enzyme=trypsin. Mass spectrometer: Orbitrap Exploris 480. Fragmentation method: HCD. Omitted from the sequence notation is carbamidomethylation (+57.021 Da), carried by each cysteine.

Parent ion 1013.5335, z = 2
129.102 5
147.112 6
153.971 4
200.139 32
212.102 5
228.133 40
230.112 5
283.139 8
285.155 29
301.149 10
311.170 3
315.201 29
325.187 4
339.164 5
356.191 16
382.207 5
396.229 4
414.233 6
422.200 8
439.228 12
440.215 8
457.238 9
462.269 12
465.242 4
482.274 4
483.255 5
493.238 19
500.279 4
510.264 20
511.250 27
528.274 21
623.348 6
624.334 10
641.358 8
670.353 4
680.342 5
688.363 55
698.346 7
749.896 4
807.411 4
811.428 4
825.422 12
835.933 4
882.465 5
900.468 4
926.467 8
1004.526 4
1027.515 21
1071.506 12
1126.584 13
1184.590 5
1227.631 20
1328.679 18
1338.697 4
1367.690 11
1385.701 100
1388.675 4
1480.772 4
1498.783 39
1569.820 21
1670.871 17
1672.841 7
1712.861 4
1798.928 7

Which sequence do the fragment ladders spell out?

Precursor m/z 1013.5335 at 2+ works out to 2025.052 Da neutral mass.

For the y series, read from the C-terminus and start from water plus a proton (19.018):
y1 147.112: +128.094 = K
y3 315.201: +168.089 = tentatively A + P, order unknown
y4 462.269: +147.068 = F
y6 688.363: +226.094 = tentatively E + P, order unknown
y7 825.422: +137.059 = H
y8 926.467: +101.045 = T
y9 1027.515: +101.048 = T
y10 1126.584: +99.069 = V
y11 1227.631: +101.047 = T
y12 1328.679: +101.048 = T
y13 1385.701: +57.022 = G
y14 1498.783: +113.082 = L/I
y15 1569.820: +71.037 = A
y16 1670.871: +101.051 = T
y(n) 1798.928: +128.057 = tentatively Q, or A + G, order unknown
End of the y ladder to MH+: 227.13 = tentatively A + R, or L/I + N, or Q + V, order unknown

b ions: N-terminus first, starting mass one proton (1.007):
b2 228.133: +227.126 = tentatively A + R, or L/I + N, or Q + V, order unknown
b3 285.155: +57.022 = G
b4 356.191: +71.036 = A
b5 457.238: +101.047 = T
b6 528.274: +71.036 = A
b7 641.358: +113.084 = L/I
b(n) 900.468: +259.110 = tentatively C(+57.02) + V, or M + Q, order unknown
b(n) 1338.697: +438.229 = an unassigned stretch

What the steps support is [gap 227.126]GATALGTTVTTH[gap 226.094]F[gap 168.089]K; they leave the rest open. Read L as L or I.

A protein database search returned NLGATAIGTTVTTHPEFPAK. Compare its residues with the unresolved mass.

227.126 Da is NL, whose residues add up to 227.127.
226.094 Da is PE, whose residues add up to 226.095.
168.089 Da is PA, whose residues add up to 168.090.
Calculated mass 2025.053 Da; observed 2025.052 Da.

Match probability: 99%
Explained peaks: [(129.102, "y1-H2O"), (147.112, "y1"), (200.139, "a2"), (212.102, "GAT-H2O internal"), (228.133, "b2"), (230.112, "GAT internal"), (285.155, "b3"), (301.149, "GATA internal"), (315.201, "y3"), (339.164, "b4-NH3"), (356.191, "b4"), (439.228, "b5-H2O"), (440.215, "b5-NH3"), (457.238, "b5"), (462.269, "y4"), (500.279, "a6"), (510.264, "b6-H2O"), (511.250, "b6-NH3"), (528.274, "b6"), (623.348, "b7-H2O"), (624.334, "b7-NH3"), (641.358, "b7"), (670.353, "y6-H2O"), (688.363, "y6"), (749.896, "y14++"), (807.411, "y7-H2O"), (825.422, "y7"), (835.933, "y16++"), (882.465, "b10-H2O"), (900.468, "b10"), (926.467, "y8"), (1004.526, "precursor-H2O++"), (1027.515, "y9"), (1126.584, "y10"), (1227.631, "y11"), (1328.679, "y12"), (1338.697, "b14"), (1367.690, "y13-H2O"), (1385.701, "y13"), (1480.772, "y14-H2O"), (1498.783, "y14"), (1569.820, "y15"), (1670.871, "y16"), (1798.928, "y18")]